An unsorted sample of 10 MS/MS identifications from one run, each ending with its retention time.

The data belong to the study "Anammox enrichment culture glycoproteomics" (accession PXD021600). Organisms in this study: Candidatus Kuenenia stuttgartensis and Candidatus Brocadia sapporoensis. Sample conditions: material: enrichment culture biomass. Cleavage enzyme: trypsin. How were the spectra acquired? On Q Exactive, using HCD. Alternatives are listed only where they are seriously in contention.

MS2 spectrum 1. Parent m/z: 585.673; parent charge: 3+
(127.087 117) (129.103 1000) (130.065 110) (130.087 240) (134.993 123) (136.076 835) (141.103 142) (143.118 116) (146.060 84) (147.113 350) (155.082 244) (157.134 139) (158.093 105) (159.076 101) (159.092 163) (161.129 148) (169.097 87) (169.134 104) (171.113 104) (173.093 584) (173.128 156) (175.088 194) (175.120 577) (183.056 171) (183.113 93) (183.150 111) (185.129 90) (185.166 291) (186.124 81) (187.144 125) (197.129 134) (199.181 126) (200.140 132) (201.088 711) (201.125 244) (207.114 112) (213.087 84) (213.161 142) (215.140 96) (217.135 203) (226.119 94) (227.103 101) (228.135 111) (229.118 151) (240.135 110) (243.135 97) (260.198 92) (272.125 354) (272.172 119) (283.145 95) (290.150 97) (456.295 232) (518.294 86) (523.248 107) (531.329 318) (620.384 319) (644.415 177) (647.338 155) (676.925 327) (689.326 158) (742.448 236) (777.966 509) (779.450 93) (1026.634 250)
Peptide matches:
1. AEAMLGRPVSVLGTVVR [0.99]
Fragment ions: 158.093 (y1-NH3), 173.093 (a2), 175.120 (y1), 201.088 (b2), 272.125 (b3), 456.295 (y4-H2O), 531.329 (y5), 620.384 (y12^2), 644.415 (y6), 676.925 (y13^2), 742.448 (y14^2), 777.966 (y15^2), 1026.634 (y10)
Retention time: 71.6 min

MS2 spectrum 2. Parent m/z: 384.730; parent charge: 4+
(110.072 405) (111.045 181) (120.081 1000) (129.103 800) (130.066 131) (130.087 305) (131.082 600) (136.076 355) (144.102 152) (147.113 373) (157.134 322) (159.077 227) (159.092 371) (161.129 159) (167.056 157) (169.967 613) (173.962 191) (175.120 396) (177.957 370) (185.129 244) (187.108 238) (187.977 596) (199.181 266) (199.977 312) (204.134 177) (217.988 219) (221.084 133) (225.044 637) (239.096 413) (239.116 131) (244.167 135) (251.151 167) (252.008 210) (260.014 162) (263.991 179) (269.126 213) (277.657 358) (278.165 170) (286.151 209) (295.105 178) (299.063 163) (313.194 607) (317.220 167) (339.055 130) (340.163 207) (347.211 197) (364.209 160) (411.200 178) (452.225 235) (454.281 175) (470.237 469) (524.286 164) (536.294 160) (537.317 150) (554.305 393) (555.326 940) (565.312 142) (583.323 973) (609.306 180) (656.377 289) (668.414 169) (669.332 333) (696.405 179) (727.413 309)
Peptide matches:
1. ERPSLIIATTHIGK [0.99]
Fragment ions: 110.072 (H immonium), 129.103 (y1-H2O), 130.087 (y1-NH3), 147.113 (y1), 187.108 (y2-NH3), 204.134 (y2), 269.126 (b2-NH3), 278.165 (y5^2), 286.151 (b2), 317.220 (y3), 340.163 (int(TTH)), 364.209 (y7^2), 411.200 (int(ATTH)), 452.225 (b4-H2O), 454.281 (y4), 470.237 (b4), 537.317 (y5-H2O), 555.326 (y5), 565.312 (b5-H2O), 583.323 (b5), 656.377 (y6), 668.414 (a6), 696.405 (b6), 727.413 (y7)
Retention time: 43.4 min

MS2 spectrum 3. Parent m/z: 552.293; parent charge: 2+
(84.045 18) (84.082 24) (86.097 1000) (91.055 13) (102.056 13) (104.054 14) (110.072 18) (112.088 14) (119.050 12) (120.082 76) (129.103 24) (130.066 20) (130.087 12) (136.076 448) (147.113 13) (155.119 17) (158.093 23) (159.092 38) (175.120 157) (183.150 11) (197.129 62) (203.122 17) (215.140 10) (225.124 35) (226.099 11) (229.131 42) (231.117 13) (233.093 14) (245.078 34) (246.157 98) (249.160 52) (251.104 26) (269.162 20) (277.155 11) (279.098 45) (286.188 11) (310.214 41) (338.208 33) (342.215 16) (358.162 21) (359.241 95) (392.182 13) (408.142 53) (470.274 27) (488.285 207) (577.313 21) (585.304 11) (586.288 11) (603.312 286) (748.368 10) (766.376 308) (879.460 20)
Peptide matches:
1. [Gln->pyro-Glu]-QLIYDEIAR [0.99]
Fragment ions: 84.045 (a1), 86.097 (L/I immonium), 102.056 (E immonium), 112.088 (R-NH3 immonium), 136.076 (Y immonium), 158.093 (y1-NH3), 175.120 (y1), 197.129 (a2), 225.124 (b2), 229.131 (y2-NH3), 245.078 (int(DE)), 246.157 (y2), 249.160 (int(IY-CO)), 251.104 (int(YD-CO)), 277.155 (int(IY)), 279.098 (int(YD)), 310.214 (a3), 338.208 (b3), 342.215 (y3-NH3), 358.162 (int(DEI)), 359.241 (y3), 392.182 (int(IYD)), 408.142 (int(YDE)), 470.274 (y4-H2O), 488.285 (y4), 585.304 (y5-H2O), 586.288 (y5-NH3), 603.312 (y5), 748.368 (y6-H2O), 766.376 (y6), 879.460 (y7)
Retention time: 86.7 min

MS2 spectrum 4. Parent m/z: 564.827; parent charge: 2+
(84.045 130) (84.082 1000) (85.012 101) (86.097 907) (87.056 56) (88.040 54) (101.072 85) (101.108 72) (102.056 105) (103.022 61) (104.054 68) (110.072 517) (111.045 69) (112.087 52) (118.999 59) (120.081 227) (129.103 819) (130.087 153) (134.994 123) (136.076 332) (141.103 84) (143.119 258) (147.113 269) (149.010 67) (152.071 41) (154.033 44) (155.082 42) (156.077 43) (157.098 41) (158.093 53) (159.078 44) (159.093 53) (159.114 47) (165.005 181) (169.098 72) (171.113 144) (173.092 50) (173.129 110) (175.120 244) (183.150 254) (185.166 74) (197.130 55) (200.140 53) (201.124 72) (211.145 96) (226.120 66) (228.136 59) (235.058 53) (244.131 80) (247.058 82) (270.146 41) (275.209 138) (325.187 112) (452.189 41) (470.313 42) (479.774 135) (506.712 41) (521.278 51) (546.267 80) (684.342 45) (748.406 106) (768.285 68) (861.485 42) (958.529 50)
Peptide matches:
1. VAPLNIMDKK [0.99]
Fragment ions: 84.082 (K-NH3 immonium), 86.097 (L/I immonium), 87.056 (N immonium), 88.040 (D immonium), 101.108 (K immonium), 104.054 (M immonium), 129.103 (y1-H2O), 130.087 (y1-NH3), 143.119 (a2), 147.113 (y1), 171.113 (b2), 275.209 (y2), 325.187 (int(PLN)), 479.774 (y8^2), 521.278 (y4), 684.342 (int(PLNIMD)), 748.406 (y6), 861.485 (y7)
Retention time: 35.0 min

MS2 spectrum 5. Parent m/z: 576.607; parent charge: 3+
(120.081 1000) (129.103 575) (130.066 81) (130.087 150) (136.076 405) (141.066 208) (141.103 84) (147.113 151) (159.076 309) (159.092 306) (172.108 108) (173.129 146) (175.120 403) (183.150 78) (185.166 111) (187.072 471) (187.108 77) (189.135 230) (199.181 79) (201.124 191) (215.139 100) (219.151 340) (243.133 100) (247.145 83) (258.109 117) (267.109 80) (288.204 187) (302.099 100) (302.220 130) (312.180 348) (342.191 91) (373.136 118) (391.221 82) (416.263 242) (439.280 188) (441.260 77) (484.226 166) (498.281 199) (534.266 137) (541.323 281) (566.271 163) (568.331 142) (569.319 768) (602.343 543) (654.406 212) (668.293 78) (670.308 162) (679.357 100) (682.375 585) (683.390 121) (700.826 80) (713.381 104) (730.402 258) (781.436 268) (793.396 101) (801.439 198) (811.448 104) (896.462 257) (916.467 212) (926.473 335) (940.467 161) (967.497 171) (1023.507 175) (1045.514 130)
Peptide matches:
1. VFQEHM[Oxidation]FNLNNYR [0.99]
Fragment ions: 120.081 (F immonium), 136.076 (Y immonium), 175.120 (y1), 219.151 (a2), 247.145 (b2), 566.271 (y4), 679.357 (y5), 793.396 (y6), 940.467 (y7), 1023.507 (y8-CH4SO)
Retention time: 57.9 min

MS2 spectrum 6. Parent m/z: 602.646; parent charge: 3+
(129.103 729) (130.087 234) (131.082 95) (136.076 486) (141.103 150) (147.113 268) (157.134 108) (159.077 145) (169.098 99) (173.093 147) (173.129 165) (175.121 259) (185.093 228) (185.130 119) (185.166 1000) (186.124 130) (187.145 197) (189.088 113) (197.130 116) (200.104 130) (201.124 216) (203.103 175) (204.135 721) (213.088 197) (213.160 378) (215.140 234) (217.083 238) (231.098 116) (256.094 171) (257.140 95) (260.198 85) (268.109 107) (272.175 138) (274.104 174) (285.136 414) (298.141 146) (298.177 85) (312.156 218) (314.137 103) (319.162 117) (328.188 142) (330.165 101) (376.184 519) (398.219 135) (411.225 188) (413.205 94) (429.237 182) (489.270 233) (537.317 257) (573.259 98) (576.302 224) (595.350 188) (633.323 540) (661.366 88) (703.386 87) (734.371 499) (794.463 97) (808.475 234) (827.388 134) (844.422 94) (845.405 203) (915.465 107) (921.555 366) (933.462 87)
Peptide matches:
1. IVDTITTEAQTGSIGDGK [0.99]
Fragment ions: 129.103 (y1-H2O), 130.087 (y1-NH3), 131.082 (int(TG-CO)), 147.113 (y1), 159.077 (int(TG)), 173.129 (int(SI-CO)), 185.093 (int(TT-H2O)), 185.166 (a2), 186.124 (y2-H2O), 187.145 (int(TI-CO)), 189.088 (int(DT-CO)), 197.130 (int(TI-H2O)), 200.104 (int(AQ)), 201.124 (int(SI)), 203.103 (int(TT)), 204.135 (y2), 213.088 (int(TE-H2O)), 213.160 (b2), 215.140 (int(TI)), 217.083 (int(DT)), 231.098 (int(TE)), 312.156 (int(DTI-H2O)), 319.162 (y3), 328.188 (b3), 330.165 (int(DTI)), 376.184 (y4), 411.225 (b4-H2O), 429.237 (b4), 489.270 (y5), 576.302 (y6), 633.323 (y7), 734.371 (y8), 844.422 (y9-H2O), 845.405 (y9-NH3), 915.465 (y10-H2O), 933.462 (y10)
Retention time: 54.4 min

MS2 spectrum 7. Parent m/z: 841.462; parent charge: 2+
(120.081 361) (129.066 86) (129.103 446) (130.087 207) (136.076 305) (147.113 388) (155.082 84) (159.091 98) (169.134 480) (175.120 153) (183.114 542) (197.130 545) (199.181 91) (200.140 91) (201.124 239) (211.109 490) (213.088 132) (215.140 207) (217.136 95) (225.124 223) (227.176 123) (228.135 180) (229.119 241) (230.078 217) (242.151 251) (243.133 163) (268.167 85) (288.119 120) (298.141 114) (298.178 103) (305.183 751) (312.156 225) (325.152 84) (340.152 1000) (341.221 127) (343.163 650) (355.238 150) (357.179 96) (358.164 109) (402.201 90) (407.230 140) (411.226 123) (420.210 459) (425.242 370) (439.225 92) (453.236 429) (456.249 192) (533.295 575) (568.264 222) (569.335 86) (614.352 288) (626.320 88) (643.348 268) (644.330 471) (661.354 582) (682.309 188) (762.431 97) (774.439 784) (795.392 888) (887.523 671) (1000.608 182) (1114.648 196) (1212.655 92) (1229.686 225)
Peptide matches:
1. [Gln->pyro-Glu]-QVEIDNLLIQLDGTK [0.99]
Fragment ions: 129.103 (y1-H2O), 130.087 (y1-NH3), 147.113 (y1), 183.114 (a2), 199.181 (int(LL-CO)), 200.140 (int(NL-CO)), 201.124 (int(VE-CO)), 211.109 (b2), 215.140 (int(EI-CO)), 225.124 (int(EI-H2O)), 227.176 (int(LL)), 228.135 (int(NL)), 229.119 (int(VE)), 230.078 (int(DN)), 242.151 (int(IQ)), 243.133 (int(EI)), 305.183 (y3), 312.156 (a3), 340.152 (b3), 341.221 (int(NLL)), 343.163 (int(IDN)), 355.238 (int(LIQ)), 357.179 (int(QLD)), 358.164 (int(EID)), 402.201 (y4-H2O), 420.210 (y4), 425.242 (a4), 453.236 (b4), 456.249 (int(IDNL)), 533.295 (y5), 568.264 (b5), 643.348 (y6-H2O), 644.330 (y6-NH3), 661.354 (y6), 682.309 (b6), 774.439 (y7), 795.392 (b7), 887.523 (y8), 1000.608 (y9), 1114.648 (y10), 1212.655 (y11-NH3), 1229.686 (y11)
Retention time: 106.3 min

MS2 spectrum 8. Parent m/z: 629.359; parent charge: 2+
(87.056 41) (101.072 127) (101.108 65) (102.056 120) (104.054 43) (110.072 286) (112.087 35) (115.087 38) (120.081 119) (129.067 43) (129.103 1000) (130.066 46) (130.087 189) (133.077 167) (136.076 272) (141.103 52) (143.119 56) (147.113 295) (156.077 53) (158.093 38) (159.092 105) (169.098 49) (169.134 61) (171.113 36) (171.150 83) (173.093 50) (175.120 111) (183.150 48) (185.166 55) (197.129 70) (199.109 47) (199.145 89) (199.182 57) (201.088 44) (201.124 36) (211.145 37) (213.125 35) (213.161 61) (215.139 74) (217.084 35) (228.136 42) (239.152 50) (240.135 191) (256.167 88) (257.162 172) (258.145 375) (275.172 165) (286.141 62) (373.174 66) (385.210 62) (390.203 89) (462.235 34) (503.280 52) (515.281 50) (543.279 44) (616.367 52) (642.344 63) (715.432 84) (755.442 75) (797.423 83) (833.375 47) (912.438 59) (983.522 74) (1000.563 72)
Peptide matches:
1. KEDGIVLIDQK [0.99]
Fragment ions: 101.072 (Q immonium), 101.108 (a1), 102.056 (E immonium), 129.103 (y1-H2O), 130.087 (y1-NH3), 147.113 (y1), 240.135 (b2-H2O), 257.162 (y2-H2O), 258.145 (b2), 275.172 (y2), 286.141 (int(DGI)), 373.174 (b3), 385.210 (int(DGIV)), 390.203 (y3), 503.280 (y4), 515.281 (a5), 543.279 (b5), 616.367 (y5), 642.344 (b6), 715.432 (y6), 755.442 (b7), 983.522 (b9), 1000.563 (y9)
Retention time: 36.1 min

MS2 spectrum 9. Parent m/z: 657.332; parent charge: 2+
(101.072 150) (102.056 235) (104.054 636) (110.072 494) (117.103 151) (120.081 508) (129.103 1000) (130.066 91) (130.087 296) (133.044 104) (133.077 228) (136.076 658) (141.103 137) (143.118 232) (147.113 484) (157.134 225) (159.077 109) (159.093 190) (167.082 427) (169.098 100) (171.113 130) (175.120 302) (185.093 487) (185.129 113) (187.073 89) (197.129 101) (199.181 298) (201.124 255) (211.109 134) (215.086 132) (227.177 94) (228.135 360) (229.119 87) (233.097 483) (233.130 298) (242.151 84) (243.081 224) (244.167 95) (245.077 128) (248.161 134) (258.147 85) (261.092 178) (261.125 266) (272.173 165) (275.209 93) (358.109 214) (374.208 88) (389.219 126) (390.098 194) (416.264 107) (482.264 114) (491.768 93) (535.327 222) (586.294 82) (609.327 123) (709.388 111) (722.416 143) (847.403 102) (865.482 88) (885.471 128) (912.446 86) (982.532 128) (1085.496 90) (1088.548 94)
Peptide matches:
1. EMAPYLAEYVK [0.99]
Fragment ions: 102.056 (a1), 104.054 (M immonium), 129.103 (y1-H2O), 130.087 (y1-NH3), 136.076 (Y immonium), 147.113 (y1), 233.097 (a2), 243.081 (b2-H2O), 261.092 (b2), 374.208 (int(PYL)), 491.768 (y8^2), 609.327 (y5), 722.416 (y6), 885.471 (y7), 982.532 (y8)
Retention time: 73.9 min

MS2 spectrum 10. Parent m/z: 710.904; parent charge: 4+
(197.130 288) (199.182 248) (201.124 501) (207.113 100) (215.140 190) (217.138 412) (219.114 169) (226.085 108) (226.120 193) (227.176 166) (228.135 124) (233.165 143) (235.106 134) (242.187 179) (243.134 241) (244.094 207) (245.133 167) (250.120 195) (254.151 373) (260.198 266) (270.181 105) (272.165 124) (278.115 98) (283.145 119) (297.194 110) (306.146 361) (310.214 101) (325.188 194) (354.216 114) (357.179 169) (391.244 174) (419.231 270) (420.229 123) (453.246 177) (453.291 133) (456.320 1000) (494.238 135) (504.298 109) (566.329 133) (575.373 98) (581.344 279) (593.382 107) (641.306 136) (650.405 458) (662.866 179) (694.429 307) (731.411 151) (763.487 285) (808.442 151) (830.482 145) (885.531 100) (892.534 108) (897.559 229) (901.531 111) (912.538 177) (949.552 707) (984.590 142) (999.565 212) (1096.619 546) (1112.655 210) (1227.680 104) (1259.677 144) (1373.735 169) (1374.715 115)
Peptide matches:
1. ISAFIKPGAVQILENYFGEIGHPVIK [0.99]
Fragment ions: 197.130 (int(PV)), 199.182 (int(IL-CO)), 201.124 (b2), 215.140 (int(LE-CO)), 219.114 (int(AF)), 226.085 (int(EN-H2O)), 226.120 (int(PGA)), 227.176 (int(IL)), 228.135 (int(VQ)), 242.187 (y2-H2O), 243.134 (int(LE)), 244.094 (int(EN)), 250.120 (int(NY-CO)), 254.151 (b3-H2O), 260.198 (y2), 272.165 (b3), 278.115 (int(NY)), 297.194 (y5^2), 306.146 (int(SAF)), 310.214 (int(PVI)), 325.188 (int(PGAV)), 354.216 (int(KPGA)), 357.179 (int(LEN)), 419.231 (b4), 453.246 (int(PGAVQ)), 456.320 (y4), 566.329 (int(PGAVQI)), 593.382 (y5), 650.405 (y6), 763.487 (y7), 808.442 (y14^2), 885.531 (b9), 892.534 (y8), 949.552 (y9), 984.590 (b10), 1096.619 (y10), 1112.655 (b11), 1259.677 (y11), 1373.735 (y12)
Retention time: 103.1 min